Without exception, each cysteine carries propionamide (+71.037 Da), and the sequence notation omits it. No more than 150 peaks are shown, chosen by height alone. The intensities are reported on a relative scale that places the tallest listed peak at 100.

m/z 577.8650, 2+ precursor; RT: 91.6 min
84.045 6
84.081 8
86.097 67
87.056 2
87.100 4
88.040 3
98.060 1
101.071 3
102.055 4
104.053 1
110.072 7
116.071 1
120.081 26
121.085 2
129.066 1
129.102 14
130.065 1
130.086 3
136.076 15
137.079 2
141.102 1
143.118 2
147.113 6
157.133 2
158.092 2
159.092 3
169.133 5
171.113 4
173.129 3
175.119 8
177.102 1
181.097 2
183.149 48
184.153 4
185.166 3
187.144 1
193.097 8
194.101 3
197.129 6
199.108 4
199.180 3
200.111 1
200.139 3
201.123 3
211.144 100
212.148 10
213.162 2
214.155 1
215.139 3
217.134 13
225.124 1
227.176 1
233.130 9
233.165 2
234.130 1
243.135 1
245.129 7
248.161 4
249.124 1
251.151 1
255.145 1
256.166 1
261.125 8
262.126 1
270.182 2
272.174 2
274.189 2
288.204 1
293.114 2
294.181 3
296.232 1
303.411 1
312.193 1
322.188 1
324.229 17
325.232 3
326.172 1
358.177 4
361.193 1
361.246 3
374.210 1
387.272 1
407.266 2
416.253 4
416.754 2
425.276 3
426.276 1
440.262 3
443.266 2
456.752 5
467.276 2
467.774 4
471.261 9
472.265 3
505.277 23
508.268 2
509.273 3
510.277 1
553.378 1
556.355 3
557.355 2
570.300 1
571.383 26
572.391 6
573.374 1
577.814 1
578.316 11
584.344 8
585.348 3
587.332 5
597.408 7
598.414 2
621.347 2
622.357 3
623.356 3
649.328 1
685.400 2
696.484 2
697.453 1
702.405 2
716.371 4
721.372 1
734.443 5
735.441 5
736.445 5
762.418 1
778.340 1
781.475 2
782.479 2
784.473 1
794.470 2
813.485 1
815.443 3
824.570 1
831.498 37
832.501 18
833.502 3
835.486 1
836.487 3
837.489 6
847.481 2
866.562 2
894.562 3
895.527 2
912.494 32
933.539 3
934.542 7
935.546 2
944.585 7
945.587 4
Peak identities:
imm K-NH3: 84.081
imm L/I: 86.097
imm L/I M+1: 87.100
y1-H2O: 129.102
y1-NH3: 130.086
imm Y: 136.076
imm Y M+1: 137.079
y1: 147.113
a2: 183.149
a2 M+1: 184.153
internal IT-CO: 187.144
internal IT-H2O: 197.129
internal LI-CO: 199.180
b2: 211.144
b2 M+1: 212.148
internal IT: 215.139
internal LI: 227.176
internal PY-CO: 233.130
internal PY-CO M+1: 234.130
y2: 248.161
internal PY: 261.125
internal PY M+1: 262.126
a3: 296.232
b3: 324.229
b3 M+1: 325.232
internal PYP: 358.177
y3: 361.246
internal IPY: 374.210
y7²⁺: 416.253
y7²⁺ M+1: 416.754
internal PLIT: 425.276
internal PLIT M+1: 426.276
internal IPYP: 471.261
internal IPYP M+1: 472.265
y5: 571.383
y5 M+1: 572.391
b5: 584.344
b5 M+1: 585.348
y6: 734.443
y7-H2O: 813.485
y7: 831.498
y7 M+1: 832.501
y7 M+2: 833.502
y8: 944.585
y8 M+1: 945.587
Assignment: PLIPYPLITK, 99%
Modifications: none
Monoisotopic mass: 1153.7111 Da
Precursor mass error: +3.8 ppm
Matched intensity: 58%
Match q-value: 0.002
Species: Homo sapiens
Measured neutral mass: 1153.715 Da

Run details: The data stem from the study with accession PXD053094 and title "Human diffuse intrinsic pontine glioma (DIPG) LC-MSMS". The biological material was derived from Homo sapiens. The study examines how H3.3K27M oncohistones drive CREB5/ID1 expression to sustain stem-like states in diffuse intrinsic pontine glioma cells, and how CREB5 cooperates with BRG1. Flag-tag immunoprecipitation coupled with mass spectrometry was used to identify interaction partners of a Flag-tagged bait, compared with an empty-vector control. Experimental condition: material: anti-Flag immunoprecipitate from whole-cell lysate; extract: Flag affinity pull-down, SDS-PAGE gel bands. For digestion, trypsin was used. The spectra come from Q Exactive HF, and fragmentation was by HCD.